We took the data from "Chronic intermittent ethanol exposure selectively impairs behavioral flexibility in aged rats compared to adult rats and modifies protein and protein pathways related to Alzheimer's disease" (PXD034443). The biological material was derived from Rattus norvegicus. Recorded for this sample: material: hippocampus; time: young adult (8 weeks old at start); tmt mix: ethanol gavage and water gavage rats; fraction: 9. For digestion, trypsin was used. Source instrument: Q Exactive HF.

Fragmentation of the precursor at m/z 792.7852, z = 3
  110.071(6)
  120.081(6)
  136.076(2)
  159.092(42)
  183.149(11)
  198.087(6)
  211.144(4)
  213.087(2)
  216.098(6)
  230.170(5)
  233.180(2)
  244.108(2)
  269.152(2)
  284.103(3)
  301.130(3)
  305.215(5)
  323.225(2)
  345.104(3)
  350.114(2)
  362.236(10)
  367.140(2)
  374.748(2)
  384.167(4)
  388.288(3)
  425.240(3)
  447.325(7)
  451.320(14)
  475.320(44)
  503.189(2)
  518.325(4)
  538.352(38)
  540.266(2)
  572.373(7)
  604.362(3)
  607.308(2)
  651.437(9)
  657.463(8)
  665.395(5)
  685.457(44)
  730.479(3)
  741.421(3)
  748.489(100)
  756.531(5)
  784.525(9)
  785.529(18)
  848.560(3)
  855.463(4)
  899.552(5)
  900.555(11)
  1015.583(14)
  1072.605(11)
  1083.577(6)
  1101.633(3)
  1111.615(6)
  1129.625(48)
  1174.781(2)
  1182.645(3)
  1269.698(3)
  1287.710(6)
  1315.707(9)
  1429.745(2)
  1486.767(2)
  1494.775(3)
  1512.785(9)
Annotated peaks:
ion	m/z
imm. W	159.092
int(LP-CO)	183.149
int(NT-H2O)	198.087
int(LP)	211.144
int(NT)	216.098
int(GW)	244.108
int(WN)	301.130
intact tag	305.215
int(DDGG)	345.104
b1	362.236
y4 2+	374.748
int(PLVD)	425.240
a2	447.325
y1	451.320
b2	475.320
y2	538.352
int(PLVDD)	540.266
b3	572.373
y3	651.437
a4	657.463
b4	685.457
y4-H2O	730.479
y4	748.489
a5	756.531
b5	784.525
b6	899.552
Assignment: [TMTpro]-GLPLVDDGGWNTVPISK[TMTpro]
ID confidence: 99%
Alternatives: none found
Mods: a TMTpro tag on the N-terminus and a TMTpro tag on K17
Chemical formula: C96[13C]14H176N22[15N]4O31
Precursor mass error: -0.3 ppm
Cleavages seen: 10 of 16
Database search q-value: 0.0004
Precursor neutral mass: 2375.334 Da